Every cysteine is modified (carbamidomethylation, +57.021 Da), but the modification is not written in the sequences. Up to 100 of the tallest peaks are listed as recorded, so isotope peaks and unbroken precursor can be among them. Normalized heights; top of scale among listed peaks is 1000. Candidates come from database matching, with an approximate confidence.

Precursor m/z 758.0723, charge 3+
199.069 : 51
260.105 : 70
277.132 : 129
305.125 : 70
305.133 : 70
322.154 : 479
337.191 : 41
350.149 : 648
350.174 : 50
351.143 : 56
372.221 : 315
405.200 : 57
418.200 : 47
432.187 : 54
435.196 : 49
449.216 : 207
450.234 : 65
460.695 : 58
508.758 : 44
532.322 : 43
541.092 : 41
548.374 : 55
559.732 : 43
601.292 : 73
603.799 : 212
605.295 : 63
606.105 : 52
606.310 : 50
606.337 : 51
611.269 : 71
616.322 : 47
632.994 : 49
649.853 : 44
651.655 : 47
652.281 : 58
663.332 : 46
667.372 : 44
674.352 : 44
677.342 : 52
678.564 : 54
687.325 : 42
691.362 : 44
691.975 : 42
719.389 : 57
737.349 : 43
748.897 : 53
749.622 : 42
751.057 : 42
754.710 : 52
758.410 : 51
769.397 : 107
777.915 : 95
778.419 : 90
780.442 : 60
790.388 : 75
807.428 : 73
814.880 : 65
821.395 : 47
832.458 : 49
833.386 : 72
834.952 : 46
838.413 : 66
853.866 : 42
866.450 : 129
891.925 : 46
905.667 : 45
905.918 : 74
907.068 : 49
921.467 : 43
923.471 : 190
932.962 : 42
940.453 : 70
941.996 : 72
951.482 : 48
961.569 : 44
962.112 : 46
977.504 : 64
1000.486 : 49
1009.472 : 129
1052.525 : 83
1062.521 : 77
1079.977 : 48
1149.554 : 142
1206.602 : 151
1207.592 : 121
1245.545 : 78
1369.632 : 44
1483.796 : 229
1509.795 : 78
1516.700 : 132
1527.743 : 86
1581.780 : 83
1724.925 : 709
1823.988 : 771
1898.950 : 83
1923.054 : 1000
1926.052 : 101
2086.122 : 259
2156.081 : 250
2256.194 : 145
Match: WYVVGLAGNAILREDKDPQK
Estimated confidence: probable, 90%
Chemical formula: C103H162N28O30 | Monoisotopic mass: 2271.2012 Da | Error: -2.7 ppm | Explained intensity: 43% | Bond coverage: 6 of 19 | Source protein: Neutrophil gelatinase-associated lipocalin (LCN2, P80188) | Order not shown by the fragments: G5-L6, A7-D17, P18-K20
Peak labels:
372.221	y3
777.915	y14 2+
1724.925	y16
1823.988	y17
1923.054	y18
2086.122	y19
350.149	b2
449.216	b3
769.397	y14-NH3 2+
941.996	b17-H2O 2+
322.154	a2
778.419	y14 2+ isotope

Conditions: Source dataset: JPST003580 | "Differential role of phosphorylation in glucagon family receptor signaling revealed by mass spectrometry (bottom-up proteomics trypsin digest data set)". The sample originates from Homo sapiens. Recorded for this sample: strain: FreeStyle 293-F; material: cells; treatment: vehicle (DMSO); time: 10 min. The proteins were cleaved with trypsin.